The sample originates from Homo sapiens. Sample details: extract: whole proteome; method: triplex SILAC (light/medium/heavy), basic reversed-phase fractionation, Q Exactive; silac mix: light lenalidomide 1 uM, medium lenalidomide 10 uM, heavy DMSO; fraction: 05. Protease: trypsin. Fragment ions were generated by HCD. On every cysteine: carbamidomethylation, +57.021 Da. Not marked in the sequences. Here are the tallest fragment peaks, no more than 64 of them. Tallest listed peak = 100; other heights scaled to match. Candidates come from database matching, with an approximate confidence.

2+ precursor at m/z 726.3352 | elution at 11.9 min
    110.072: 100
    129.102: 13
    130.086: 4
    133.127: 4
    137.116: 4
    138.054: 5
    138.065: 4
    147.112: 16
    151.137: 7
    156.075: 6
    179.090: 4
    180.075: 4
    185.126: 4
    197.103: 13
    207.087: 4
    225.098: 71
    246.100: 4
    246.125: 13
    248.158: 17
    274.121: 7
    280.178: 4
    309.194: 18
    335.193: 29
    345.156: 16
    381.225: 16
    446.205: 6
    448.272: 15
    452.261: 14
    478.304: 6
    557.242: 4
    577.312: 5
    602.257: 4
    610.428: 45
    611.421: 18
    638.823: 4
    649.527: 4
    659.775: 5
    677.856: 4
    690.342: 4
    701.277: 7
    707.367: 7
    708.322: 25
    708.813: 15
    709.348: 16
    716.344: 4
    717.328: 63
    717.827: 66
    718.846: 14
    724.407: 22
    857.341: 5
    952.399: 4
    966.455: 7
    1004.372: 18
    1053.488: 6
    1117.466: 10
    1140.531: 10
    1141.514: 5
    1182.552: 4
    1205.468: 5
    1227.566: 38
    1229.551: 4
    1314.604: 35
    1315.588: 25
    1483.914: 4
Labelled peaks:
* 147.112 = y1
* 248.158 = y2
* 335.193 = y3
* 448.272 = y4
* 577.312 = y5
* 966.455 = y9
* 1053.488 = y10
* 1140.531 = y11
* 1227.566 = y12
* 1314.604 = y13
* 225.098 = b2
* 701.277 = b7
* 1004.372 = b10
* 1117.466 = b11
* 129.102 = y1-H2O
* 130.086 = y1-NH3
* 207.087 = b2-H2O
* 857.341 = b9-H2O
* 197.103 = a2
* 717.328 = precursor-H2O^2+
* 717.827 = precursor-NH3^2+
* 110.072 = imm H
Ranked matches:
1. HSSSSSQSSEISTK (0.99)
Modified residues: none
Chemical formula: C56H94N18O27
Calculated mass: 1450.6536 Da
Bonds covered: 11 of 13
Taxon: Homo sapiens
Measured neutral mass: 1450.656 Da
Order not fixed by the main ion series: S6-Q7